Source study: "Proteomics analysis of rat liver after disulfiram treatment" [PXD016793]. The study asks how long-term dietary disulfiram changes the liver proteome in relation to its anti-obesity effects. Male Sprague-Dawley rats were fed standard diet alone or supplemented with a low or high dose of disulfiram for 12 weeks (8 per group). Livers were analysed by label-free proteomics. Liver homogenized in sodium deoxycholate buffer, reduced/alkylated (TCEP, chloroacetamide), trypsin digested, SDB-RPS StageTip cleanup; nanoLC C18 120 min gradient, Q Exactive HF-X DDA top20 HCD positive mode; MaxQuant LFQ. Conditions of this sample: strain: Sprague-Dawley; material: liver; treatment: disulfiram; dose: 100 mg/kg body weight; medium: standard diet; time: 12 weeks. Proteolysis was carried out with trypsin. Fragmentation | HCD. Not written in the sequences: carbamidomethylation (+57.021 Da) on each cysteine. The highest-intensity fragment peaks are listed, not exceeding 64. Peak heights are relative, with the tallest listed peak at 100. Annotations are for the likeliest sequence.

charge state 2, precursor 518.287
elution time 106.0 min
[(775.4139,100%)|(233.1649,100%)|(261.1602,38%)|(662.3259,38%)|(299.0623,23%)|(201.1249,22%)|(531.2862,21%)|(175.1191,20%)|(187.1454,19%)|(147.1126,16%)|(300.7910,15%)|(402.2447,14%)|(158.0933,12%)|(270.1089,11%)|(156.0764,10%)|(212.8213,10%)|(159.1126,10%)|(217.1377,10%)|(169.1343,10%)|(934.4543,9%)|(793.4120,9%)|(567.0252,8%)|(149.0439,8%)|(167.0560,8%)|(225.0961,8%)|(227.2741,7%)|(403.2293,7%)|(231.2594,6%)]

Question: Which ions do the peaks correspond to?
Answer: 775.4139 is y6 | 233.1649 is a2 | 261.1602 is b2 | 662.3259 is y5 | 531.2862 is y4 | 175.1191 is y1 | 402.2447 is y3 | 158.0933 is y1-NH3

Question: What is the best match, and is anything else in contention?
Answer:
- FILMEINR [0.99]

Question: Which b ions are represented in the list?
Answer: b2.

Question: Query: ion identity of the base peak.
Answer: Identity of m/z 775.4139: y6 - the last 6 residues (LMEINR), charge 1+.

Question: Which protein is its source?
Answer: Cytochrome P450 2C70 (Cyp2c70, P19225), residues 242 to 249; it is shared, with other genes numbering 1.